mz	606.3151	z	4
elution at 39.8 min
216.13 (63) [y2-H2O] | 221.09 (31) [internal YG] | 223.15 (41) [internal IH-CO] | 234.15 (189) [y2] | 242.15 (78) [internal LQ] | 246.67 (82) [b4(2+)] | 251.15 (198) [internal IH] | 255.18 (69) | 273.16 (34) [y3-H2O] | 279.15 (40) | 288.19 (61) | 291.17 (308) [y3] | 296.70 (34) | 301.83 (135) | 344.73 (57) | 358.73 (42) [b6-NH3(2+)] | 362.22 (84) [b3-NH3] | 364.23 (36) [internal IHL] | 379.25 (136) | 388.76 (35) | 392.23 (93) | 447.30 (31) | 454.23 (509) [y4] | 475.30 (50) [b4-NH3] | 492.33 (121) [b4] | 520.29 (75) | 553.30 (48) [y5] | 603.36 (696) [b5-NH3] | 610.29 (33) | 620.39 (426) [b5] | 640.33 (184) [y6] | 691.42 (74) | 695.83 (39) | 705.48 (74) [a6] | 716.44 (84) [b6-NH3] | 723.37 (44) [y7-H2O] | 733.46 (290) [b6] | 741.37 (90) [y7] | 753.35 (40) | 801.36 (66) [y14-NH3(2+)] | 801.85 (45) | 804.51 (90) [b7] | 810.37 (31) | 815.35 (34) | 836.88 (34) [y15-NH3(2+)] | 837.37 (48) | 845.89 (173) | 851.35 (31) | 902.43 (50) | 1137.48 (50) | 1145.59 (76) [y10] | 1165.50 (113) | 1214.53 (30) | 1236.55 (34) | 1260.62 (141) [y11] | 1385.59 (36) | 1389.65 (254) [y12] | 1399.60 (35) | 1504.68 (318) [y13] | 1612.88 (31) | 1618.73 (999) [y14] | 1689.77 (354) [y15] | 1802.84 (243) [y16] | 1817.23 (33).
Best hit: KIHLQLANDEDRFTTSVYGSK [0.99]
Modified residues: none; Theoretical neutral mass: 2421.2288 Da; Bond coverage: 14 of 20; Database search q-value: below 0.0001; Source protein: Glutamate decarboxylase (SMACR_12755, A0A8S8ZNC3); Location: 27-47; Measured neutral mass: 2421.231 Da; Order not shown by the fragments: K1-L4, R12-T14, S20-K21

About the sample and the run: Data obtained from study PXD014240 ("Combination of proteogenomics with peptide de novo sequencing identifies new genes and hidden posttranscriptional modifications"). Organism(s): Sordaria macrospora. Sample conditions: strain: R19027 (wild type); genotype: wild type; genome: PRJNA391581; material: mycelium; time: 7 days; medium: BMM liquid medium; method: trypsin digestion, pH 8. Protease for the digest: trypsin.